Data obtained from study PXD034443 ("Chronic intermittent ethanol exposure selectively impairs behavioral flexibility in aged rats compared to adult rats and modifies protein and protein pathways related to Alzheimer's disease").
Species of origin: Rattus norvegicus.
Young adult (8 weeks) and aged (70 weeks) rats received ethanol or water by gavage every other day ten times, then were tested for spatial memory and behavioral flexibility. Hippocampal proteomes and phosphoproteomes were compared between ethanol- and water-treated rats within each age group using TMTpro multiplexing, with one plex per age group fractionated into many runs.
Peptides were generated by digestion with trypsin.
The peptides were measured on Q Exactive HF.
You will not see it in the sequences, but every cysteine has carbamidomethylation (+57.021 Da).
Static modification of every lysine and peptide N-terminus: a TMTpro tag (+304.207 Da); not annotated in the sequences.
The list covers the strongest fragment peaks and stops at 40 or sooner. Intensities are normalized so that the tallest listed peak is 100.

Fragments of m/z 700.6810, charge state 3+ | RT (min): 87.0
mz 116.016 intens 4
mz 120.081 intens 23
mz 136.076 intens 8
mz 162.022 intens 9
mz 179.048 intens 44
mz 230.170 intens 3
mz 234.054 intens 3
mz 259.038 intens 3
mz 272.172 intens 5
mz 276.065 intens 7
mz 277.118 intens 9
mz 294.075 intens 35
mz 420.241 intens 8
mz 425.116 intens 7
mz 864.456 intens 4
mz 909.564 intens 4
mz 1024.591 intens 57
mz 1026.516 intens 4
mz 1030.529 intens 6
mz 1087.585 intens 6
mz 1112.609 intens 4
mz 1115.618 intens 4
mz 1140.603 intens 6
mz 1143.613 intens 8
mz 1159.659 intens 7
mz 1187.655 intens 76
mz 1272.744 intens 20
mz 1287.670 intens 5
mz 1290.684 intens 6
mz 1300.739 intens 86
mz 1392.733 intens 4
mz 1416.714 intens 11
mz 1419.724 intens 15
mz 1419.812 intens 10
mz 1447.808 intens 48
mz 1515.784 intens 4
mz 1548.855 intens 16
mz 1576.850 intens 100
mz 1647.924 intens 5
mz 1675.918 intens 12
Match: DGKDYIFEVMDC
Confidence: 0.99
Other possibilities: none in contention
Mods: only the fixed ones
Calculated monoisotopic mass: 2099.0201 Da
Bond coverage: 10 of 11
Protein match: Synapsin-2 (Syn2, Q63537)
Protein positions: 380-391
Precursor neutral mass: 2099.021 Da
Specificity: one end was not made by the enzyme
Peak labels:
120.081	imm(F)
136.076	imm(Y)
179.048	y1
276.065	y2-H2O
277.118	int(FE)
294.075	y2
420.241	b1
425.116	y3
909.564	b3
1024.591	b4
1159.659	a5
1187.655	b5
1272.744	a6
1300.739	b6
1419.812	a7
1447.808	b7
1548.855	a8
1576.850	b8
1647.924	a9
1675.918	b9